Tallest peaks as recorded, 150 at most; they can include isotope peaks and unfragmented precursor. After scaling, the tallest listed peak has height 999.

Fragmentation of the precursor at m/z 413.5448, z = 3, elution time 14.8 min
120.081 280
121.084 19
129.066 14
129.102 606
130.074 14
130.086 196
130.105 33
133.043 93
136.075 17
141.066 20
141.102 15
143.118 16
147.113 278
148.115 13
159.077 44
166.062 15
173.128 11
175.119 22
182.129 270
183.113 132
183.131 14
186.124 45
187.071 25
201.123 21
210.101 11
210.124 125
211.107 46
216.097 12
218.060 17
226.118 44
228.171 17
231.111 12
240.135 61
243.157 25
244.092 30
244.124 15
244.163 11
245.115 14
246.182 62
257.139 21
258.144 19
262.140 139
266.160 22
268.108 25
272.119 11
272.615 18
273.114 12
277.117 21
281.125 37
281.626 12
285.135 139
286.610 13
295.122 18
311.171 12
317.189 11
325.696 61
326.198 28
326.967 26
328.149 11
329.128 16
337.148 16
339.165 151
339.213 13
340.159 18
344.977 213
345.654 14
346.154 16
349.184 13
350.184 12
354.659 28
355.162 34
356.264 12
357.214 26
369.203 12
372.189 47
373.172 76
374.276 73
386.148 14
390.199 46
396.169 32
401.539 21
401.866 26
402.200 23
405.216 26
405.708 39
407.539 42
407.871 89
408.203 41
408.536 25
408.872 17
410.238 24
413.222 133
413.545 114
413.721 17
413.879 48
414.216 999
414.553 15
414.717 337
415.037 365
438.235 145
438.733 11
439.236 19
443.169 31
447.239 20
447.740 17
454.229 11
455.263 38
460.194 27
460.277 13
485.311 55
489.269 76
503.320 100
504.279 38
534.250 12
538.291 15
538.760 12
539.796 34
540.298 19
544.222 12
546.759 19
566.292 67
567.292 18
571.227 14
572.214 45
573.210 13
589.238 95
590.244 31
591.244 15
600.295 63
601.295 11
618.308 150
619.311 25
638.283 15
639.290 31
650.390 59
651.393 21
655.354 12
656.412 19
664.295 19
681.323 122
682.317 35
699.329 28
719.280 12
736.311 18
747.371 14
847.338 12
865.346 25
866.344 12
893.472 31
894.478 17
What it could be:
1. C[Carbamidomethyl]GKGGEFEKVK: 0.99
Modifications: carbamidomethylation on C1 | Molecular formula: C53H87N15O17S | Precursor mass error: +0.1 ppm | Share of listed intensity explained: 40% | Protein match: MACPF domain-containing protein (A0A8C4EN75) | Position in protein: 358-368 | Protein's organism: Dicentrarchus labrax | Observed mass: 1237.613 Da
Fragment annotation: 120.081 -> Imm-F, 121.084 -> Imm-F 13C, 129.102 -> y1-H2O+, 130.086 -> y1-NH3+, 130.105 -> y1-H2O+ 13C, 133.043 -> a1+, 147.113 -> y1+, 148.115 -> y1+ 13C, 218.060 -> b2+, 228.171 -> y2-H2O+, 243.157 -> y4-H2O++, 244.092 -> int GGE, 246.182 -> y2+, 286.610 -> b6-NH3++, 295.122 -> b6++, 317.189 -> y5-NH3++, 325.696 -> y5++, 326.198 -> y5++ 13C, 328.149 -> b3-H2O+, 329.128 -> b3-NH3+, 346.154 -> b3+, 356.264 -> y3-H2O+, 357.214 -> int EKV, 372.189 -> int KGGE, 374.276 -> y3+, 386.148 -> b4-NH3+, 405.216 -> int FEK, 407.539 -> prec-H2O+++, 407.871 -> prec-NH3+++, 408.203 -> prec-NH3+++ 13C, 408.536 -> prec-NH3+++ 13C2, 408.872 -> prec-NH3+++ 13C3, 413.545 -> prec+++, 413.879 -> prec+++ 13C, 438.235 -> y8-H2O++, 438.733 -> y8-H2O++ 13C, 443.169 -> b5-NH3+, 447.239 -> y8++, 447.740 -> y8++ 13C, 460.194 -> b5+, 485.311 -> y4-H2O+, 503.320 -> y4+, 504.279 -> int FEKV, 539.796 -> y10++, 540.298 -> y10++ 13C, 546.759 -> b10++, 571.227 -> b6-H2O+, 572.214 -> b6-NH3+, 589.238 -> b6+, 590.244 -> b6+ 13C, 591.244 -> b6+ 13C2, 650.390 -> y5+, 651.393 -> y5+ 13C, 719.280 -> b7-NH3+, 736.311 -> b7+, 847.338 -> b8-H2O+, 865.346 -> b8+, 866.344 -> b8+ 13C, 893.472 -> y8+, 894.478 -> y8+ 13C

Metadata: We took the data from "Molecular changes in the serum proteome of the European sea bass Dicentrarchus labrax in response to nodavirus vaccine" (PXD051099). The sample comes from Dicentrarchus labrax. The sample: material: blood serum. The proteins were cleaved with trypsin. Tandem mass spectra were obtained on Orbitrap Exploris 480.